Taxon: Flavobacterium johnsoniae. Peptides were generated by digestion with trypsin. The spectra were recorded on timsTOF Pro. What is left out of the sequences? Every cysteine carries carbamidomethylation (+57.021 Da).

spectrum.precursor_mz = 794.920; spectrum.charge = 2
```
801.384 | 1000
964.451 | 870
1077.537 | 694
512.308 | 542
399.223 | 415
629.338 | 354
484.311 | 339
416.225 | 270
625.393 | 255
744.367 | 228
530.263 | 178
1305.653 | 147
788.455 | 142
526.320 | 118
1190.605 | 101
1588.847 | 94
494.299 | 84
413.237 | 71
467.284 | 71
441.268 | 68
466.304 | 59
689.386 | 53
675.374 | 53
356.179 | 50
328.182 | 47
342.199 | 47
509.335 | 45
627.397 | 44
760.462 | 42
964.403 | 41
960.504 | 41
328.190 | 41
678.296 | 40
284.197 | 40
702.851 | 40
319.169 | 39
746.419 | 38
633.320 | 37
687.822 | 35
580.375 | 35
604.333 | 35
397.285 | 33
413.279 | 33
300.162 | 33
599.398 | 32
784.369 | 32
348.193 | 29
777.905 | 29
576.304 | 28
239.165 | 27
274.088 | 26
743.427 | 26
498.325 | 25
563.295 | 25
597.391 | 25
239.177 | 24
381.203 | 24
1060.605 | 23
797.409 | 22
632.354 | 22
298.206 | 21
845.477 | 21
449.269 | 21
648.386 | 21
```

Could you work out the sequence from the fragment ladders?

Converting the precursor at m/z 794.920 (2+) to neutral mass gives 1587.825 Da.

y series, read from the C-terminus, beginning at water plus a proton (19.018):
y(n) 319.169: +300.151 = a gap (residues unknown)
y(n) 416.225: +97.056 = P
y(n) 530.263: +114.038 = N
y(n) 629.338: +99.075 = V
y(n) 744.367: +115.029 = D
y(n) 801.384: +57.017 = G
y(n) 964.451: +163.067 = Y
y(n) 1077.537: +113.086 = L/I
y(n) 1190.605: +113.068 = L/I
From the last y ion to the intact peptide (MH+): 398.23 = a gap (residues unknown)

b series, reading in from the N-terminus, initial value a proton (1.007):
b(n) 284.197: +283.190 = a gap (residues unknown)
b(n) 399.223: +115.026 = D
b(n) 512.308: +113.085 = L/I
b(n) 625.393: +113.085 = L/I
b(n) 788.455: +163.062 = Y
b(n) 845.477: +57.022 = G
b(n) 960.504: +115.027 = D

Sequence with mass gaps: <gap 283.190>DLLYGDVNP<gap 300.151>. L stands for leucine or isoleucine, which have the same mass.

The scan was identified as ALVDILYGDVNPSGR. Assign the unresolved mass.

ALV weighs 283.190, for the gap of 283.190.
SGR weighs 300.155, for the gap of 300.151.
Calculated mass 1587.826 Da; observed 1587.825 Da.

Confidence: almost certain
Fragment annotation: 319.169 is y3+ | 416.225 is y4+ | 530.263 is y5+ | 629.338 is y6+ | 744.367 is y7+ | 801.384 is y8+ | 964.451 is y9+ | 1077.537 is y10+ | 1190.605 is y11+ | 1305.653 is y12+ | 702.851 is y13++ | 284.197 is b3+ | 399.223 is b4+ | 512.308 is b5+ | 625.393 is b6+ | 788.455 is b7+ | 845.477 is b8+ | 960.504 is b9+ | 784.369 is y8-NH3+ | 494.299 is b5-H2O+ | 484.311 is a5+ | 760.462 is a7+ | 342.199 is internal-DIL | 441.268 is internal-LVDI